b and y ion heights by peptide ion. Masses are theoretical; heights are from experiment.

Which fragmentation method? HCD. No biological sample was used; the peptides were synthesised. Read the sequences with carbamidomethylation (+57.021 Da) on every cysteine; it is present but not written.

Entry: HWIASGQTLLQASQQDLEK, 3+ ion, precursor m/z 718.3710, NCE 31
peak_mz: 147.113; height: 10000; ann: y1
peak_mz: 276.155; height: 1395; ann: y2
peak_mz: 324.146; height: 2296; ann: b2
peak_mz: 326.664; height: 977; ann: b6(2+)
peak_mz: 389.239; height: 1197; ann: y3
peak_mz: 437.230; height: 1976; ann: b3
peak_mz: 459.730; height: 930; ann: y8(2+)
peak_mz: 504.266; height: 1903; ann: y4
peak_mz: 508.267; height: 1887; ann: b4
peak_mz: 554.301; height: 2172; ann: b10(2+)
peak_mz: 595.299; height: 1843; ann: b5
peak_mz: 618.330; height: 116; ann: b11(2+)
peak_mz: 632.325; height: 2610; ann: y5
peak_mz: 687.367; height: 1401; ann: y12(2+)
peak_mz: 697.365; height: 605; ann: b13(2+)
peak_mz: 760.384; height: 584; ann: y6
peak_mz: 761.394; height: 1444; ann: b14(2+)
peak_mz: 780.379; height: 5166; ann: b7
peak_mz: 881.426; height: 3450; ann: b8
peak_mz: 918.453; height: 8584; ann: y8
peak_mz: 939.479; height: 1606; ann: b17(2+)
peak_mz: 1008.523; height: 1190; ann: y18(2+)
peak_mz: 1046.511; height: 3943; ann: y9
peak_mz: 1159.595; height: 1422; ann: y10
peak_mz: 1235.653; height: 597; ann: b11
peak_mz: 1373.727; height: 227; ann: y12

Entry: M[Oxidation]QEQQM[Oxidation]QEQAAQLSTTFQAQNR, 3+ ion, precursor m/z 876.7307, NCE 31
peak_mz: 175.119; height: 8076; ann: y1
peak_mz: 276.101; height: 4475; ann: b2
peak_mz: 289.162; height: 3347; ann: y2
peak_mz: 382.196; height: 2101; ann: y6(2+)
peak_mz: 405.144; height: 7866; ann: b3
peak_mz: 417.220; height: 285; ann: y3
peak_mz: 488.258; height: 7075; ann: y4
peak_mz: 533.202; height: 8818; ann: b4
peak_mz: 616.316; height: 7114; ann: y5
peak_mz: 661.261; height: 4751; ann: b5
peak_mz: 763.385; height: 7905; ann: y6
peak_mz: 808.296; height: 367; ann: b6
peak_mz: 864.432; height: 1425; ann: y7
peak_mz: 936.355; height: 1989; ann: b7
peak_mz: 965.480; height: 7534; ann: y8
peak_mz: 984.466; height: 522; ann: y17(2+)
peak_mz: 1048.495; height: 3835; ann: y18(2+)
peak_mz: 1052.512; height: 10000; ann: y9
peak_mz: 1065.398; height: 637; ann: b8
peak_mz: 1165.596; height: 4741; ann: y10
peak_mz: 1293.655; height: 707; ann: y11
peak_mz: 1335.530; height: 1373; ann: b11
peak_mz: 1364.692; height: 717; ann: y12
peak_mz: 1435.729; height: 645; ann: y13
peak_mz: 1692.830; height: 249; ann: y15

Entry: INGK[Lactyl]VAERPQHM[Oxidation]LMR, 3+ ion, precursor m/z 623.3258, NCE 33
peak_mz: 175.119; height: 10000; ann: y1
peak_mz: 228.134; height: 5703; ann: b2
peak_mz: 285.156; height: 1989; ann: b3
peak_mz: 485.272; height: 3081; ann: b4
peak_mz: 542.779; height: 4941; ann: y8(2+)
peak_mz: 642.819; height: 6851; ann: y10(2+)
peak_mz: 655.377; height: 5811; ann: b6
peak_mz: 692.353; height: 7339; ann: y11(2+)
peak_mz: 792.411; height: 1866; ann: y12(2+)
peak_mz: 820.922; height: 9902; ann: y13(2+)
peak_mz: 847.429; height: 2634; ann: b14(2+)
peak_mz: 877.943; height: 5459; ann: y14(2+)

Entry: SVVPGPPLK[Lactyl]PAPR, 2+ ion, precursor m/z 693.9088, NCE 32
peak_mz: 175.119; height: 3232; ann: y1
peak_mz: 187.108; height: 3542; ann: b2
peak_mz: 286.176; height: 1086; ann: b3
peak_mz: 383.229; height: 125; ann: b4
peak_mz: 425.761; height: 203; ann: y7(2+)
peak_mz: 440.262; height: 2277; ann: y4
peak_mz: 474.282; height: 10000; ann: b9(2+)
peak_mz: 474.287; height: 10000; ann: y8(2+)
peak_mz: 502.798; height: 687; ann: y9(2+)
peak_mz: 551.324; height: 5586; ann: y10(2+)
peak_mz: 558.327; height: 230; ann: b11(2+)
peak_mz: 600.859; height: 373; ann: y11(2+)
peak_mz: 634.356; height: 249; ann: b7
peak_mz: 640.378; height: 364; ann: y5
peak_mz: 650.393; height: 199; ann: y12(2+)
peak_mz: 753.462; height: 389; ann: y6
peak_mz: 850.515; height: 2069; ann: y7
peak_mz: 947.556; height: 706; ann: b9
peak_mz: 947.567; height: 706; ann: y8
peak_mz: 1004.589; height: 795; ann: y9
peak_mz: 1101.641; height: 2854; ann: y10